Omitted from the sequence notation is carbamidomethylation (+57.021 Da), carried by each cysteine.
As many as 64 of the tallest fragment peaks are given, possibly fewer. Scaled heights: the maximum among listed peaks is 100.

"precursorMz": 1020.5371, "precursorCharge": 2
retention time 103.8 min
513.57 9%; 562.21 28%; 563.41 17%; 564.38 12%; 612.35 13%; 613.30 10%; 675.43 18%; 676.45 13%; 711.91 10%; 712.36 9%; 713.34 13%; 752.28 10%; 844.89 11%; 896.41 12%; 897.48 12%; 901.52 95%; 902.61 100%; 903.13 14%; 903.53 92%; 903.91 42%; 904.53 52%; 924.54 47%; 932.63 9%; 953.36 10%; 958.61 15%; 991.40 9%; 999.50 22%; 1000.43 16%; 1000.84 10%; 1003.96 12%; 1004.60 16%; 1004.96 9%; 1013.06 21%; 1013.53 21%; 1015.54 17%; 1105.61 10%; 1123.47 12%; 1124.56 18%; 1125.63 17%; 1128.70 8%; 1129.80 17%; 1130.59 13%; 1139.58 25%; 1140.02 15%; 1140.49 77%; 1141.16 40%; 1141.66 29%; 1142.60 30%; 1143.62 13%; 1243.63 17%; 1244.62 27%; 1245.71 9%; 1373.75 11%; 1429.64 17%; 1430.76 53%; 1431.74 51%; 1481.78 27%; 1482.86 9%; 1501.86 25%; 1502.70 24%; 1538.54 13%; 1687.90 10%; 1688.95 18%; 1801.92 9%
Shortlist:
1. IQLWAGENLNPELGSSIAK, 90%
Chemical formula: C91H146N24O29
Calculated mass: 2039.0688 Da
Intensity explained: 16%
Bond coverage: 6 of 18
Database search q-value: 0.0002
Source protein: Uncharacterized protein (AB1Y20_003966, A0AB34J8I8)
Residues: 111-129
Neutral mass: 2039.060 Da
Order not fixed by the main ion series: I1-A5, G6-N8, P11-E12, G14-K19
Assignments: 562.21 is y_6 | 612.35 is b_5 | 675.43 is y_7 | 901.52 is y_9 | 1015.54 is y_10 | 1128.70 is y_11 | 1139.58 is b_10 | 1481.78 is y_15-H2O | 1482.86 is y_15-H2O isotope

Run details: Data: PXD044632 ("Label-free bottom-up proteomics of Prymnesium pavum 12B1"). Sample: Prymnesium parvum. Conditions of this sample: strain: 12B1; material: lyophilized cell pellet; extract: tryptic peptides (urea/SDS lysate). Digest: trypsin. Mass spectrometer: Orbitrap Fusion. Fragmentation method: CID. Fragment tolerance: 0.5 m/z.